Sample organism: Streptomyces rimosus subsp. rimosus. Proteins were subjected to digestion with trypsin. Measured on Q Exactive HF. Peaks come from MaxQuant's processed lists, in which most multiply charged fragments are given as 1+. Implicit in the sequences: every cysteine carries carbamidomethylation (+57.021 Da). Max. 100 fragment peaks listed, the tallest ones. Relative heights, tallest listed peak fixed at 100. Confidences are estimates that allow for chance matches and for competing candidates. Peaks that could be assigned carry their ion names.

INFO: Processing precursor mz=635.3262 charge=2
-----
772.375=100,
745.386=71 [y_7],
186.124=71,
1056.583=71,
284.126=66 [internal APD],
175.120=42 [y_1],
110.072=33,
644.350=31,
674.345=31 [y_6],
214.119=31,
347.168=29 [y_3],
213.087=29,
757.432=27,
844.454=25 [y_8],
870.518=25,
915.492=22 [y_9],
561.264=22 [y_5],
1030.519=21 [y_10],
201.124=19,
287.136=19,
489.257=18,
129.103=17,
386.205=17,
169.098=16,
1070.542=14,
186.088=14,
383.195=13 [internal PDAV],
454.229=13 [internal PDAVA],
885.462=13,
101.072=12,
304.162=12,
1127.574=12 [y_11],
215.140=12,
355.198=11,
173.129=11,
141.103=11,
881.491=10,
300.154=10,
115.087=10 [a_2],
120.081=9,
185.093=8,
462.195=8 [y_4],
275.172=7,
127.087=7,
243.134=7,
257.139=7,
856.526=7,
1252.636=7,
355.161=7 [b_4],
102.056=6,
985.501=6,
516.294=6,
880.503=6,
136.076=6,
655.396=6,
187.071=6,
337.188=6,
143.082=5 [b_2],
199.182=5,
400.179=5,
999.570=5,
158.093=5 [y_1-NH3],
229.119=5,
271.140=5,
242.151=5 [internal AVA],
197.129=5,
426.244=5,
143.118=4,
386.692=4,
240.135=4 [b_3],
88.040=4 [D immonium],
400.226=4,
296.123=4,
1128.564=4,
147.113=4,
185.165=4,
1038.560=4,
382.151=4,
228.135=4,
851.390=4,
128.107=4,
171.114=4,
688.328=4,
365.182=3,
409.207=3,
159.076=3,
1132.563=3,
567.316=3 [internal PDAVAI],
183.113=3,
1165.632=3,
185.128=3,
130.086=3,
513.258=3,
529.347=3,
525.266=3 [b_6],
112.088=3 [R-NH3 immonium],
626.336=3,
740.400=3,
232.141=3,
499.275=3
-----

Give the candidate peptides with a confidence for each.
AAPDAVAIVDGDR 99%

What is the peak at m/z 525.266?
m/z 525.266 is due to b_6, that is, the first 6 residues (AAPDAV), charge 1+.

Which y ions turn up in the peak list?
y1, y3, y4, y5, y6, y7, y8, y9, y10 and y11.